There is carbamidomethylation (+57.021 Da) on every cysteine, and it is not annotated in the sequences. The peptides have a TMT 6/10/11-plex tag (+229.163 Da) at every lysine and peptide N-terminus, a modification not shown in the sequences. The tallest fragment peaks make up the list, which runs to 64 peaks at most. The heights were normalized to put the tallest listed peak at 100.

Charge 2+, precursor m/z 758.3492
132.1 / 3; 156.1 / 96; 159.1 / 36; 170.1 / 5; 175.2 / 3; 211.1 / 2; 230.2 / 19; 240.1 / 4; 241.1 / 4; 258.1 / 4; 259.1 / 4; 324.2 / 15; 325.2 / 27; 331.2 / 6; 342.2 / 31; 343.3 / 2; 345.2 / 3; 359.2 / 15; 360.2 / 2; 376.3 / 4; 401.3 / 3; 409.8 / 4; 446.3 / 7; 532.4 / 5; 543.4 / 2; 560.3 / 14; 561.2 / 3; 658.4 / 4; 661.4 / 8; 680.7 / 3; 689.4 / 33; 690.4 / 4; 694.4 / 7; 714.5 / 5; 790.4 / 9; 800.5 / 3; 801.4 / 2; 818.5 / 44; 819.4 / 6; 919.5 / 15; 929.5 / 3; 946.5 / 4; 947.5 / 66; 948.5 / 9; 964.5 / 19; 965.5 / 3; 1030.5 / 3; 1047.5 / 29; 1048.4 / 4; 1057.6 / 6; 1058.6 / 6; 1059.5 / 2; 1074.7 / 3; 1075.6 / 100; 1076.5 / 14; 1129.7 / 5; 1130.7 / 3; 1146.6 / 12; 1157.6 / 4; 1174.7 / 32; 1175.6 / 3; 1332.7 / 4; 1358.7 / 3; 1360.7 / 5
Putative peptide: ESNEEEQVWH, firm, 99%
Chemical formula: C62[13C]4H95N16[15N]O24
Calculated monoisotopic mass: 1514.6840 Da
Precursor mass error: -0.1 ppm
Share of listed intensity explained: 83%
Precursor neutral mass: 1514.684 Da
Peptide ends: one end was not made by the enzyme
Matched peaks: 156.1 y1, 342.2 y2, 359.2 b1, 446.3 b2, 560.3 b3, 689.4 b4, 818.5 b5, 947.5 b6, 1075.6 b7, 1174.7 b8, 1360.7 b9, 324.2 y2-H2O, 325.2 y2-NH3, 543.4 b3-NH3, 800.5 b5-H2O, 929.5 b6-H2O, 1057.6 b7-H2O, 1058.6 b7-NH3, 331.2 a1, 532.4 a3, 661.4 a4, 790.4 a5, 919.5 a6, 1047.5 a7, 1146.6 a8, 1332.7 a9, 159.1 imm W, 360.2 b1 iso1, 561.2 b3 iso1, 690.4 b4 iso1, 819.4 b5 iso1, 948.5 b6 iso1, 1059.5 b7-NH3 iso1, 1076.5 b7 iso1, 1175.6 b8 iso1

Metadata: Source organism: Homo sapiens. Peptides were produced with trypsin as the protease. Fragmentation: HCD; instrument: Orbitrap Fusion. Fragment m/z values are accurate only to about 0.5.